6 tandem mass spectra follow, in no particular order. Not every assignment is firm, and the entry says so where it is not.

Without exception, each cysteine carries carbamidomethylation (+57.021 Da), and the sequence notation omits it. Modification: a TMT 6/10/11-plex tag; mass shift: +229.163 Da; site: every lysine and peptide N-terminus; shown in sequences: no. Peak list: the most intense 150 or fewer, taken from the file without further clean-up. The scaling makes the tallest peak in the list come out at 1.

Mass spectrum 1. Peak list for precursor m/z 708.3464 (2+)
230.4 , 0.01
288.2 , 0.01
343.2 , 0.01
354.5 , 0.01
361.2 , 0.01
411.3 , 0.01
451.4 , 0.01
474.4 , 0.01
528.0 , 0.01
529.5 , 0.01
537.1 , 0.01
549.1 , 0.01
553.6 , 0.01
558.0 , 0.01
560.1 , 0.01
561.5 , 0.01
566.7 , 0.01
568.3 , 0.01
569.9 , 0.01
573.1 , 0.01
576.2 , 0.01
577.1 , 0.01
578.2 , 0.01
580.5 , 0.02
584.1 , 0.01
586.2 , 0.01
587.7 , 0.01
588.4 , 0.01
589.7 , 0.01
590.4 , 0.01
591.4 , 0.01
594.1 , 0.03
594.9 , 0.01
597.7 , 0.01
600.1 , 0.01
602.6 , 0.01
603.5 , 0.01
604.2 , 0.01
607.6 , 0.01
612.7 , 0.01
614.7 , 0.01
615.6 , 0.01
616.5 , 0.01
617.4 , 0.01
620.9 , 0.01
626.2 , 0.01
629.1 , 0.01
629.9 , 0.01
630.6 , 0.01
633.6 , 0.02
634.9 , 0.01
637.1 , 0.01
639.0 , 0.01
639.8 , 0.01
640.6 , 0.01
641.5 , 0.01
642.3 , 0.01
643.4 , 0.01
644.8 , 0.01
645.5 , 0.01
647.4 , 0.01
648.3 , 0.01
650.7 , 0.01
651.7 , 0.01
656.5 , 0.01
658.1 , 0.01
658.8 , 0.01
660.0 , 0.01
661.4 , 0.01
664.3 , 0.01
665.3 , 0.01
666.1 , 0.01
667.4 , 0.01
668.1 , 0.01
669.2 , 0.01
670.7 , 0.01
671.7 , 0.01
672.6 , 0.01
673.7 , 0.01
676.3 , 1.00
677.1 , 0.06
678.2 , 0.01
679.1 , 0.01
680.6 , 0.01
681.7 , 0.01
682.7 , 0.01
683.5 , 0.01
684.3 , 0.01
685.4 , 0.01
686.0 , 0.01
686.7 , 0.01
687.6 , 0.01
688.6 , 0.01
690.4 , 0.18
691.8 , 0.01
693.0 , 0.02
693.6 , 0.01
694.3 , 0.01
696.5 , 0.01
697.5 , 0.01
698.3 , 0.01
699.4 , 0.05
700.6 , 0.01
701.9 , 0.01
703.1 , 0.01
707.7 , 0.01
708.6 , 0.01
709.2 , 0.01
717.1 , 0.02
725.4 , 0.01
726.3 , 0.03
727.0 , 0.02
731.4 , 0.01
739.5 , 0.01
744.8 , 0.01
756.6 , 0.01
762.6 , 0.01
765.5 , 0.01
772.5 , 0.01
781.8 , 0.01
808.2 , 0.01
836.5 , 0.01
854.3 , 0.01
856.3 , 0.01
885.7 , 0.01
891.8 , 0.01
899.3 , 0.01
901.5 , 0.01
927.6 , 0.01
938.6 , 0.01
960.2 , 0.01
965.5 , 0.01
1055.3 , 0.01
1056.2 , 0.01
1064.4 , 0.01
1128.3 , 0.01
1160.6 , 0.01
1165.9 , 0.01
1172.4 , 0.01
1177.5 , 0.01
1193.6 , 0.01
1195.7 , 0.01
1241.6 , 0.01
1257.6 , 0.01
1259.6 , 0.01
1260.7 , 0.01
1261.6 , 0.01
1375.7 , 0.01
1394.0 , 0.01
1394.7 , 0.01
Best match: not identified

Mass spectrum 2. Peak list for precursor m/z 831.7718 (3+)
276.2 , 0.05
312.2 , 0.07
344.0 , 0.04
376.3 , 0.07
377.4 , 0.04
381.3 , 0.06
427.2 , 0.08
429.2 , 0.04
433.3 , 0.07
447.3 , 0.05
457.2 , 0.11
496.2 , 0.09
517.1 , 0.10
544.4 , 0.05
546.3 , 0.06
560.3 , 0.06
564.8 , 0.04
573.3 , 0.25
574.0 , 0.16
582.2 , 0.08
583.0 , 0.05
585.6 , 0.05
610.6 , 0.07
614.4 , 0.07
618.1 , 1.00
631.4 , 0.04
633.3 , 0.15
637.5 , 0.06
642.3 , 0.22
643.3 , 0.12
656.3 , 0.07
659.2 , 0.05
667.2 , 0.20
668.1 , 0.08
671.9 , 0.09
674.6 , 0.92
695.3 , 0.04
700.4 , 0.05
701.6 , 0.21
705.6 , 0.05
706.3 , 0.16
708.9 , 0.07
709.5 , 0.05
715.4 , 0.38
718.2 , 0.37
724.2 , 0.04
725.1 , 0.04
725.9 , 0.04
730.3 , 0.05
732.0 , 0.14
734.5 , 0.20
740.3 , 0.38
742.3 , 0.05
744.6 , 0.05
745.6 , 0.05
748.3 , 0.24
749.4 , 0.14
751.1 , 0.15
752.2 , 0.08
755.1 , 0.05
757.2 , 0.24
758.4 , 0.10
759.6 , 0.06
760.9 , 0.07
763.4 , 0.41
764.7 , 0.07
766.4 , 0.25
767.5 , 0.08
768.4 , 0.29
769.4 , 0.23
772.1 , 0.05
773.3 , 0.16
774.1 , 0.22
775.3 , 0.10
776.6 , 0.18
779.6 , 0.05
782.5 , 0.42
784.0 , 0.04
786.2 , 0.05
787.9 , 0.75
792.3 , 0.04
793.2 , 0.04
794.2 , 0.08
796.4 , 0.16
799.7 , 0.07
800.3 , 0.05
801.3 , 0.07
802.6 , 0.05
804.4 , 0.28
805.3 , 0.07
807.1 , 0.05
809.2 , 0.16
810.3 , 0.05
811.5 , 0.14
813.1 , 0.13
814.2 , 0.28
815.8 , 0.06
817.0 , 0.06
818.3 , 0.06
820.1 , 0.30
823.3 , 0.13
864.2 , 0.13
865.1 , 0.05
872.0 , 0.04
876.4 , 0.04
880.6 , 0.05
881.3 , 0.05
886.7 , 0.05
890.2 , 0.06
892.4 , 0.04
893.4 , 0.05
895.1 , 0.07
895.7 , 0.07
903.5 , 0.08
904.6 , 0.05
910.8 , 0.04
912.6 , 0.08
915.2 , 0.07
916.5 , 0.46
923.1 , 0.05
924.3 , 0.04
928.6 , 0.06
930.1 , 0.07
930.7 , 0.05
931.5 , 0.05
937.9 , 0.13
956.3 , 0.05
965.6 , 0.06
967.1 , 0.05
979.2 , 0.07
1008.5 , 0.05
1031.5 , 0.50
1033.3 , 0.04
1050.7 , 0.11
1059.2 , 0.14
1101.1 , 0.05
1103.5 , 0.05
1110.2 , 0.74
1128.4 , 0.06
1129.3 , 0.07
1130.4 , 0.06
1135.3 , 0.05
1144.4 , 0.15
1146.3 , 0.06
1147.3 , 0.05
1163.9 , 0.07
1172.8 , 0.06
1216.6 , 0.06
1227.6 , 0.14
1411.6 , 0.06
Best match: no reliable match

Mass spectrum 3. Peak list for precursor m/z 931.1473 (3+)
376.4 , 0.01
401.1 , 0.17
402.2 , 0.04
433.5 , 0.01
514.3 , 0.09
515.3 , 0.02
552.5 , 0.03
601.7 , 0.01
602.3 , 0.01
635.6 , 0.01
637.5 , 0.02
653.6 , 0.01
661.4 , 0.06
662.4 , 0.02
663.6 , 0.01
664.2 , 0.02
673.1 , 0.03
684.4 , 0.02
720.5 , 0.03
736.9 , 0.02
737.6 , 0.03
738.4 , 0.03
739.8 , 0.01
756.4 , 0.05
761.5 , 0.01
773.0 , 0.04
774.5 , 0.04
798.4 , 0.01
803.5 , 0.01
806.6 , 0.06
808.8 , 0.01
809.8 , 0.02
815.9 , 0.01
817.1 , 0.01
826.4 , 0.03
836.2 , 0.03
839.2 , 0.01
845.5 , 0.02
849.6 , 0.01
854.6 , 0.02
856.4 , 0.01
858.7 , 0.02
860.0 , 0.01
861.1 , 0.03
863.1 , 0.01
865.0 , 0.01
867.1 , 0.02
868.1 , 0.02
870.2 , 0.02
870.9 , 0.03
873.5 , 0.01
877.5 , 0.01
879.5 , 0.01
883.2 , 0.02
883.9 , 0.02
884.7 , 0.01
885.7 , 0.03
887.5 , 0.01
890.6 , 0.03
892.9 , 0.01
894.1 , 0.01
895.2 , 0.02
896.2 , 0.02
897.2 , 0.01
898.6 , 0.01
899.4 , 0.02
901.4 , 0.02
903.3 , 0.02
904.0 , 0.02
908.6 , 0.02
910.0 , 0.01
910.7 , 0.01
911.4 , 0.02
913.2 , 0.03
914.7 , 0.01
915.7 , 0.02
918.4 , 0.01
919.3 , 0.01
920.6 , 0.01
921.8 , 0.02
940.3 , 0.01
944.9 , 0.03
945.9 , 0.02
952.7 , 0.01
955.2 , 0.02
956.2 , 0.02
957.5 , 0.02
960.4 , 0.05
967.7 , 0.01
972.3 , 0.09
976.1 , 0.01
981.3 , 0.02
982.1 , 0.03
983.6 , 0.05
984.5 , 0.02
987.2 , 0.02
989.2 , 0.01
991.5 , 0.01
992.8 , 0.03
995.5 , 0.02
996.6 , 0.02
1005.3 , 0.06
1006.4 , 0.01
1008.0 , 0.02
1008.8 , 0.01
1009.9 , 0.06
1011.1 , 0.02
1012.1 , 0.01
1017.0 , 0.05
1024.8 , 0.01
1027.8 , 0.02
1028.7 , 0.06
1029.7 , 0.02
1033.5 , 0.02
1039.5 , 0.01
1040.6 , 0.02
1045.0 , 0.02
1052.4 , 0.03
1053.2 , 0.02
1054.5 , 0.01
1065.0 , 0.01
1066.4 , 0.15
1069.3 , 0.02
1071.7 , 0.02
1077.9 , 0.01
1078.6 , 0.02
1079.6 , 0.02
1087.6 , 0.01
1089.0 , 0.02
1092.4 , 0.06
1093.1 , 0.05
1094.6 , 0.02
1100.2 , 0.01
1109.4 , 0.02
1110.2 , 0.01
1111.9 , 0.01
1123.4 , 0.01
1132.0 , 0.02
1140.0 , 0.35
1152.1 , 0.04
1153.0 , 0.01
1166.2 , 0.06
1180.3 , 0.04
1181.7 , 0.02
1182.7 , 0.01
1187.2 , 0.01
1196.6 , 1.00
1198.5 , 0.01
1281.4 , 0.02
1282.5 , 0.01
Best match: HCGWLALMAGIATGADYIFIPER (very high)
Monoisotopic mass: 2790.4189 Da; Mass error: +0.4 ppm; Bond coverage: 6 of 22
What each peak is: 401.1: y3 +PER, 514.3: y4 +I, 661.4: y5 +F, 774.5: y6 +I, 720.5: b11^2+, 806.6: b13^2+ +AT, 1066.4: b18^2+, 1140.0: b19^2+ +F, 1196.6: b20^2+ +I, 402.2: y3 isotope, 515.3: y4 isotope, 662.4: y5 isotope

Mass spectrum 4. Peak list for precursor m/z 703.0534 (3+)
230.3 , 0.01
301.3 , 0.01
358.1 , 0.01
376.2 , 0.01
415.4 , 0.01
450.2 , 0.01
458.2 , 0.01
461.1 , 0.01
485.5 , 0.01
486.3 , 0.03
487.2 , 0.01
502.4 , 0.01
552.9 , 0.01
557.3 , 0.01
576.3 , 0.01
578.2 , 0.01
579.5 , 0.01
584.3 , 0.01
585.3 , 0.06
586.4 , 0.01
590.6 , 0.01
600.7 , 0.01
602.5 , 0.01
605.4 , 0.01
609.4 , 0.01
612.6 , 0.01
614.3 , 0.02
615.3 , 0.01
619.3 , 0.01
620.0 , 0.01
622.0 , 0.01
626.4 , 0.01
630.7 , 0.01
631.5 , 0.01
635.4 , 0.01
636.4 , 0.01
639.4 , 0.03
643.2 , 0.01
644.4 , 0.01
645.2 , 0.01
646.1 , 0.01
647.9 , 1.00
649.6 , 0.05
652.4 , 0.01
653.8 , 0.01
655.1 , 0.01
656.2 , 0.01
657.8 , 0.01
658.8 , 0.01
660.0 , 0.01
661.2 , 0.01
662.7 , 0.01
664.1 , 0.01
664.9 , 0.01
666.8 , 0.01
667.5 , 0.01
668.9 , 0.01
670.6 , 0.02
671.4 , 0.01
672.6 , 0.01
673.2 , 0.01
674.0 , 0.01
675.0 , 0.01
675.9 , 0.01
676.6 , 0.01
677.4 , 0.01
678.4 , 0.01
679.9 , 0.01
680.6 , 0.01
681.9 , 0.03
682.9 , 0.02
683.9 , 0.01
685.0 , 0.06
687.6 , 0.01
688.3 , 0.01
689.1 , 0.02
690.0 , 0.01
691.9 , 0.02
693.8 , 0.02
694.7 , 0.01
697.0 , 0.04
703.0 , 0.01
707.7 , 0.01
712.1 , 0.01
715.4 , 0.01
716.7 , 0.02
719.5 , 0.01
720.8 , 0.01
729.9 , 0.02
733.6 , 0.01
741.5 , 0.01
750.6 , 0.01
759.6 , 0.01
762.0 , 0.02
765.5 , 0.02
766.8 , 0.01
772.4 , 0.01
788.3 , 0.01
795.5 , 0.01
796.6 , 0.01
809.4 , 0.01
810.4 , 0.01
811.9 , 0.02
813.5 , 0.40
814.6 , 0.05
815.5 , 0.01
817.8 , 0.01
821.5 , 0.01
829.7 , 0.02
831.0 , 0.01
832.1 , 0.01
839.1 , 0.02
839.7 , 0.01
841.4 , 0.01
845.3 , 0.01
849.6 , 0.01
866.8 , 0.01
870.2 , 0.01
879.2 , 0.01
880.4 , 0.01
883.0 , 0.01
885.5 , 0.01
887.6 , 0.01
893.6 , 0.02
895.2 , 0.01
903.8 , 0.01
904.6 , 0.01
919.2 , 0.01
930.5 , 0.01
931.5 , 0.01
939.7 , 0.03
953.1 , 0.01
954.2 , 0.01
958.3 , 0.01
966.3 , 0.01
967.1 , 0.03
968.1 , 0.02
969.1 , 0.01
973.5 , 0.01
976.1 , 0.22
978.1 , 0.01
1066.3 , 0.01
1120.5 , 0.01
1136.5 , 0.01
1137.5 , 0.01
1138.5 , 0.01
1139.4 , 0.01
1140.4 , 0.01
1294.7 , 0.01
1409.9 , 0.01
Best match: AGQVLDGKACAQQFR (very high)
Monoisotopic mass: 2106.1410 Da; Mass error: -1.2 ppm; Bond coverage: 7 of 14
What each peak is: 647.9: y9^2+, 762.0: y11^2+ +LD, 811.9: y12^2+ +V, 486.3: b3 +AGQ, 585.3: b4 +V, 813.5: b6 +LD, 614.3: b8^2+ +GK, 829.7: b12^2+, 893.6: b13^2+ +Q, 967.1: b14^2+ +F, 487.2: b3 isotope, 586.4: b4 isotope, 814.6: b6 isotope

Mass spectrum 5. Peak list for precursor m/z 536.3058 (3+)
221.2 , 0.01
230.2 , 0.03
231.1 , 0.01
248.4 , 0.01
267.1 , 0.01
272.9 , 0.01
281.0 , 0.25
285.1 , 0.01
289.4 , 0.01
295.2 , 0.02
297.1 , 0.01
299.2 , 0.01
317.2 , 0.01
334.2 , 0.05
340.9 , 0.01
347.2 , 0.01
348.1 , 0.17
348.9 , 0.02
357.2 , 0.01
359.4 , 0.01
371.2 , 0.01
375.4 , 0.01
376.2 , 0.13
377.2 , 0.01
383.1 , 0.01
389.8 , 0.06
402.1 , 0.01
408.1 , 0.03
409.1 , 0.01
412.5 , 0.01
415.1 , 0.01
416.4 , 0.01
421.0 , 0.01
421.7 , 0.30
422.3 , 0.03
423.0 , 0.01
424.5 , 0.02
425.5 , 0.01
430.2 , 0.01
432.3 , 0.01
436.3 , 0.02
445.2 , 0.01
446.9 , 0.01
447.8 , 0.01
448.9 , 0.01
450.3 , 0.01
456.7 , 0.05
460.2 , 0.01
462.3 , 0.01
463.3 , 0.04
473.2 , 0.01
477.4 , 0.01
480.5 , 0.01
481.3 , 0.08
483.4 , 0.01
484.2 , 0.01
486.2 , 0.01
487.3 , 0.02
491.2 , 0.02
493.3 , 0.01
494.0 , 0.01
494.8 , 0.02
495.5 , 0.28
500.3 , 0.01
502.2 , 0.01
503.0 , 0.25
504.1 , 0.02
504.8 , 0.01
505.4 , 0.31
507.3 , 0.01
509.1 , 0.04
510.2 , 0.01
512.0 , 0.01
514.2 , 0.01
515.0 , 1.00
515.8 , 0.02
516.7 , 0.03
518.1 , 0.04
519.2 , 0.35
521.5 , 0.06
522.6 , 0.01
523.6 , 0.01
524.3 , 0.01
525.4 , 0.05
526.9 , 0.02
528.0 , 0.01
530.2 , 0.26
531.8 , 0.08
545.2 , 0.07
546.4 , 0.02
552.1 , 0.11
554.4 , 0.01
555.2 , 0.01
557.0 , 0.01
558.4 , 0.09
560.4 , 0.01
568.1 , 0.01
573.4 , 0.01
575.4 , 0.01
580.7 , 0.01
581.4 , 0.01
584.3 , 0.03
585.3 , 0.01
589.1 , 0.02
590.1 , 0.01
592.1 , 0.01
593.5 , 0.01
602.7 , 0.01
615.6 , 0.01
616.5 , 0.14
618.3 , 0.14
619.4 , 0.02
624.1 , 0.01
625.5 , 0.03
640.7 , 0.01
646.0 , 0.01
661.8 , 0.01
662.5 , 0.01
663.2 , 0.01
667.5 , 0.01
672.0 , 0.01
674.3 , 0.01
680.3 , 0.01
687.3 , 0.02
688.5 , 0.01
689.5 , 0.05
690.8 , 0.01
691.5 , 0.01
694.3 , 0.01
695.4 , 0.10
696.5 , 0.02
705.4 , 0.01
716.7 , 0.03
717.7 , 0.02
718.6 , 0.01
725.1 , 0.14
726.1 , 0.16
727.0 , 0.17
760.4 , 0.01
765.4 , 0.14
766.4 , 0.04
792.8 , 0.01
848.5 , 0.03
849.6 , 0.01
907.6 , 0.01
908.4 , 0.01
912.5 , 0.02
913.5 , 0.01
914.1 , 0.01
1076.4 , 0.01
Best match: SQIHM(ox)FIEK (very high)
Monoisotopic mass: 1605.8954 Da; Mass error: +0.1 ppm; Bond coverage: 6 of 8
What each peak is: 376.2: y1 +K, 505.4: y2 +E, 618.3: y3 +I, 765.4: y4 +F, 912.5: y5 +M(ox), 456.7: y5^2+, 525.4: y6^2+ +H, 558.4: b3 +SQI, 695.4: b4 +H, 348.1: b4^2+, 421.7: b5^2+ +M(ox), 495.5: b6^2+ +F, 552.1: b7^2+ +I, 616.5: b8^2+ +E, 377.2: y1 isotope, 619.4: y3 isotope, 696.5: b4 isotope, 766.4: y4 isotope, 913.5: y5 isotope

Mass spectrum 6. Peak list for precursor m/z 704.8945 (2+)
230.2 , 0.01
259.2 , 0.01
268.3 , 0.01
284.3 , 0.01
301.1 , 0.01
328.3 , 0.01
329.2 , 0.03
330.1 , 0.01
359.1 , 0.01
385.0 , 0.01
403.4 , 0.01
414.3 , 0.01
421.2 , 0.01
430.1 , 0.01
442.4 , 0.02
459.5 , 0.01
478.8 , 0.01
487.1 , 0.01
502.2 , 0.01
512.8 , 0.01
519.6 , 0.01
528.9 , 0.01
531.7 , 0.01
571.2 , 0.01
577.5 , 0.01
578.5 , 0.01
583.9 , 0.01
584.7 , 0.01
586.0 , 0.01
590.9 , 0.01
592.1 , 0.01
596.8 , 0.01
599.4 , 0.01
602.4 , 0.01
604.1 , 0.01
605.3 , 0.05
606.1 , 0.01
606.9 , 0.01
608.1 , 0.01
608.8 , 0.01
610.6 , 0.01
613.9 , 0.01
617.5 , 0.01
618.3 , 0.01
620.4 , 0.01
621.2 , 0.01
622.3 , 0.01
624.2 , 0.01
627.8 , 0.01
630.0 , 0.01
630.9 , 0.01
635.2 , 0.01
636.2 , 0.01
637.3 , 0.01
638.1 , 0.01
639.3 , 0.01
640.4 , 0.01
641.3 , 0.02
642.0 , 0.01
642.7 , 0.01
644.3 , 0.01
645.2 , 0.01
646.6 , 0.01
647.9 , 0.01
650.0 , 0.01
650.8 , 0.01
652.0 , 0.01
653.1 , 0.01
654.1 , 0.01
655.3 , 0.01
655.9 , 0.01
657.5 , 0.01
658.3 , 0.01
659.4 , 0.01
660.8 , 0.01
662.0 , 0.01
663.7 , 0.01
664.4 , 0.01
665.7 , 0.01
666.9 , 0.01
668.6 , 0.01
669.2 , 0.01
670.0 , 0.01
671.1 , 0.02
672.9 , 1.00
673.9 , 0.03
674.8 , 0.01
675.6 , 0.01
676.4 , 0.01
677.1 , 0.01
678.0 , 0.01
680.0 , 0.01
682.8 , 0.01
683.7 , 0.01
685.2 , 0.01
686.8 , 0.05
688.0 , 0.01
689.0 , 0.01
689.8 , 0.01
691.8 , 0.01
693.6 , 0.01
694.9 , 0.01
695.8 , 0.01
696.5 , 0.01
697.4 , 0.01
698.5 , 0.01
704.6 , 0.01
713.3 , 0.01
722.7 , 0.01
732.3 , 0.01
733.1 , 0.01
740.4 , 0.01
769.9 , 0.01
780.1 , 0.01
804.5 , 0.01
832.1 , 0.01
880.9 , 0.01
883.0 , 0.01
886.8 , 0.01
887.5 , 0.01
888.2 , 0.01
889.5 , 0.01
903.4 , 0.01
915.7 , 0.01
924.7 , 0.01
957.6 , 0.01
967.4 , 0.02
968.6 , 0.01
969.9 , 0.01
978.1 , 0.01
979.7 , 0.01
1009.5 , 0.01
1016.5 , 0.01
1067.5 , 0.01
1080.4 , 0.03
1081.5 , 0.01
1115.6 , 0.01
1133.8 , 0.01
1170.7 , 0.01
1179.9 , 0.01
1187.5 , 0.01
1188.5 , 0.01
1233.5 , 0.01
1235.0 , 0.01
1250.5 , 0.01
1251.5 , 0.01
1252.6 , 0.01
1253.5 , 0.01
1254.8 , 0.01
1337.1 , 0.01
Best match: unknown

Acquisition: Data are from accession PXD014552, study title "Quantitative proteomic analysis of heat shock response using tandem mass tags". The specimen is from Saccharomyces cerevisiae. Yeast proteome changes during the heat shock response were quantified with TMT 2-plex labelling to assess the precision of peptide-level quantitation using multinotch MS3. Each labelled mix combines two conditions, was fractionated by basic-pH reversed-phase chromatography, and was analysed as a series of fractions; three such experiments were run. Reduction (TCEP), alkylation (iodoacetamide), chloroform-methanol cleanup, trypsin digestion, Sep-Pak desalting, TMT 2-plex labelling, basic-pH C18 fractionation into super-fractions, nano-LC C18 on Orbitrap Fusion/Lumos with CID MS2 ion trap and SPS-HCD MS3 (multinotch). MS2 resolution: low (0.5 m/z tolerance).